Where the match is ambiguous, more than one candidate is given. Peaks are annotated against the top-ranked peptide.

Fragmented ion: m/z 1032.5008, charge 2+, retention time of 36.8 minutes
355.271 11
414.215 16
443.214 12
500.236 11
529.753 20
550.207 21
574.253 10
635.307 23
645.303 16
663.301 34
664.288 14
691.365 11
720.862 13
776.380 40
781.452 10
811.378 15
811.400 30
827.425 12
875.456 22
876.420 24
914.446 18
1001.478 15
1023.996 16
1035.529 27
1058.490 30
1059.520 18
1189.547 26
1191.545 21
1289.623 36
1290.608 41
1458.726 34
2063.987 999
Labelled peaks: 827.425 is y7+, 914.446 is y8+ +S, 1001.478 is y9+ +S, 1058.490 is y10+ +G, 529.753 is y10++, 1189.547 is y11+ +M, 1458.726 is y14+ +GIV, 811.400 is y15++ +Y, 443.214 is b4+, 663.301 is b6+ +YG, 776.380 is b7+ +I, 875.456 is b8+ +V, 720.862 is y14-H2O++, 635.307 is a6+, 1023.996 is parent-NH3++, 2063.987 is parent+
Best candidate: LAEEYGIVMGSSHAEAMLR (0.99)
PTMs: none
Elemental formula: C88H142N24O29S2
Share of listed intensity explained: 82%
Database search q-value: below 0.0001
From protein: Family 67 glycosyl hydrolase protein (CCNA_00578, A0A0H3C783)
Observed mass: 2062.987 Da
Residues whose order the peaks leave open: L1-E4, H13-R19

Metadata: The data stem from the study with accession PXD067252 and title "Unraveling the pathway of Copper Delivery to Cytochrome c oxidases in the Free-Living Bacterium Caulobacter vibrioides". The sample originates from Caulobacter vibrioides NA1000. Recorded for this sample: strain: NA1000; material: whole cells. Digested with trypsin. Mass spectrometer used: timsTOF Pro.